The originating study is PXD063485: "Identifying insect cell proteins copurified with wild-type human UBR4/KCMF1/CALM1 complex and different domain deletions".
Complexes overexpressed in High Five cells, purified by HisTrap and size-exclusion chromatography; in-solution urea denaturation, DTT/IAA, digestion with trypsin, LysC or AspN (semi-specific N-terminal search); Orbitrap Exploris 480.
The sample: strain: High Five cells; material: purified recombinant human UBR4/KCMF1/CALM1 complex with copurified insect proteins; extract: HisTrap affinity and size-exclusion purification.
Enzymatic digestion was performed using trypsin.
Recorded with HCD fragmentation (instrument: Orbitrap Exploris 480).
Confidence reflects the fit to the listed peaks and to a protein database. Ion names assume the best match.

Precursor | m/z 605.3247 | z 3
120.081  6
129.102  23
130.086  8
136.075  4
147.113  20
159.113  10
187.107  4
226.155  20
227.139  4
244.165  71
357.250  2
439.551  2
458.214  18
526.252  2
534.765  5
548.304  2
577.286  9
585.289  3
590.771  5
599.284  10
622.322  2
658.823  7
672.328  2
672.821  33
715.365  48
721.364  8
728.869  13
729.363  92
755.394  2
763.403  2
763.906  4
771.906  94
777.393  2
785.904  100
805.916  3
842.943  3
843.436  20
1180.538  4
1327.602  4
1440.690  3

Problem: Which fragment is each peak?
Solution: y1 +K (147.113) | y2 +P (244.165) | y3 +L (357.250) | b2 +SV (187.107) | b8++ (534.765) | b9++ +E (599.284) | b10++ +F (672.821) | b11++ +L (729.363) | b12++ +L (785.904) | y1-H2O (129.102) | y1-NH3 (130.086) | y2-H2O (226.155) | y2-NH3 (227.139) | y12-NH3++ (805.916) | b8-NH3++ (526.252) | b9-NH3 (1180.538) | b9-NH3++ (590.771) | b10-NH3 (1327.602) | b11-NH3 (1440.690) | b12-NH3++ (777.393) | a2 (159.113) | F immonium (120.081) | Y immonium (136.075)

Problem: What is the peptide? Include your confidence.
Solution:
1) SVYREYNREFLLPK | 99%

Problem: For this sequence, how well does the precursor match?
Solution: m/z (calc) = 605.3247; error = 0.0 ppm.

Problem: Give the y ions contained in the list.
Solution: y1, y2 and y3.

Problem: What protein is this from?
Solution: Heat shock protein 30C isoform X1 (LOC113508364, A0A7E5X418), residues 154 to 167; the same sequence is also encoded elsewhere (other genes: 1).

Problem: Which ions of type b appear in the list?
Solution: b2, b8, b9, b10, b11 and b12.